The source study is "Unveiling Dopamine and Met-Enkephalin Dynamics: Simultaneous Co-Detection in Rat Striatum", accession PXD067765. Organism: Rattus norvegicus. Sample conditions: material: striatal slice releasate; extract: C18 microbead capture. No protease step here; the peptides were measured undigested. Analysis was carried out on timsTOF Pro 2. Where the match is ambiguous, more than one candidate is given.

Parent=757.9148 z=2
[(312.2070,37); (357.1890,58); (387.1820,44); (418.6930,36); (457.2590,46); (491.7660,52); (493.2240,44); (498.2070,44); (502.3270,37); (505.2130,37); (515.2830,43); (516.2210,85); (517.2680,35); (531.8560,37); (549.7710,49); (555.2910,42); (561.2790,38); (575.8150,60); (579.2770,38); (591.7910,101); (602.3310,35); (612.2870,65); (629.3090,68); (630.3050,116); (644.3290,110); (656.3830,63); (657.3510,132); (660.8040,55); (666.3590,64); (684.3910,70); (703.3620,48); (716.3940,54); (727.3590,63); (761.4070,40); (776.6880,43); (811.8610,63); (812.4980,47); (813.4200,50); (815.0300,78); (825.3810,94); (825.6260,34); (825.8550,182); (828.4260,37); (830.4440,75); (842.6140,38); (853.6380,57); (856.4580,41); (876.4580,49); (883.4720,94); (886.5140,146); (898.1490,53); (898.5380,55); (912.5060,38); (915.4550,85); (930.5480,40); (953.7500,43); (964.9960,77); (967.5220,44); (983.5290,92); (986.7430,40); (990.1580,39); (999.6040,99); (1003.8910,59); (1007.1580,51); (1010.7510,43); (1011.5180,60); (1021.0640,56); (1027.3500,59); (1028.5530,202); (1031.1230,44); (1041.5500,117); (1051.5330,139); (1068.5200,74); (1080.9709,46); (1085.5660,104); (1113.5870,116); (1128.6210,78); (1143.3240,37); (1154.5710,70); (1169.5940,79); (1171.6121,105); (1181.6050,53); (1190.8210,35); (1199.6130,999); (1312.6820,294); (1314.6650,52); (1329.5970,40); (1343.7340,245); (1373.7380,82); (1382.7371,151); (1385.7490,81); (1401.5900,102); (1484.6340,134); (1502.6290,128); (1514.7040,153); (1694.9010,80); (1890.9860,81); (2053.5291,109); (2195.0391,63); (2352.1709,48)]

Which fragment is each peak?
y9 at 886.51, y10 at 999.60, y11 at 1128.62, b4 at 387.18, b5 at 516.22, b6 at 629.31, b8 at 828.43, b9 at 915.46, b10 at 1028.55, b11 at 1085.57, b12 at 1199.61, b13 at 1312.68, b5-H2O at 498.21, b10-NH3 at 1011.52, b11-NH3 at 1068.52, b12-H2O at 1181.61, b12-NH3++ at 591.79, a12 at 1171.61

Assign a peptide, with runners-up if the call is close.
ATVDELKASIGNIAL - 99%

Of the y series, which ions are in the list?
y9, y10 and y11.

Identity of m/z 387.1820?
It is b4 at m/z 387.1820: the first 4 residues (ATVD), charge 1+.